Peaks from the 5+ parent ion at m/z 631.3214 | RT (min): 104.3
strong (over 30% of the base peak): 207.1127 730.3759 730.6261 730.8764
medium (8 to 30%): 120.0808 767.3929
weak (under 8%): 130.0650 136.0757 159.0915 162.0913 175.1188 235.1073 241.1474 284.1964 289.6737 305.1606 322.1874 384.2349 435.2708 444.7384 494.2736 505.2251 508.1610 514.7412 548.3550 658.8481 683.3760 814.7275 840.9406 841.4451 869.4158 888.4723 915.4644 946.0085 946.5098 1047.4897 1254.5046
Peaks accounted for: y1 175.1188 | y2 322.1874 | y3 435.2708 | y4 548.3550 | y7^2 494.2736 | y13^2 840.9406 | y15^2 946.0085 | b2 235.1073 | b21^3 814.7275 | y2-NH3 305.1606 | y14-H2O^2 888.4723 | a2 207.1127 | internal-EVFE 505.2251 | F immonium 120.0808 | Y immonium 136.0757 | y13^2+i 841.4451 | y15^2+i 946.5098
Top candidate: SFGTEDRPTDRPIPPRDEVFEYIIFR
Conf.: 0.90
Mods: none; Elemental formula: C143H214N38O43; Calculated monoisotopic mass: 3151.5727 Da; Precursor error: -0.7 ppm; Explained intensity: 29%; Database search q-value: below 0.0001

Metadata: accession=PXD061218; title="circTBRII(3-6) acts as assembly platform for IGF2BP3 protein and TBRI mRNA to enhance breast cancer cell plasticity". Sample from Homo sapiens. Sample details: strain: MDA-MB-231; material: cell lysate; extract: RNA pull-down with biotinylated antisense probe, on-bead tryptic digest. The peptides come from proteins digested with trypsin. Measured on Orbitrap Exploris 480 (HCD).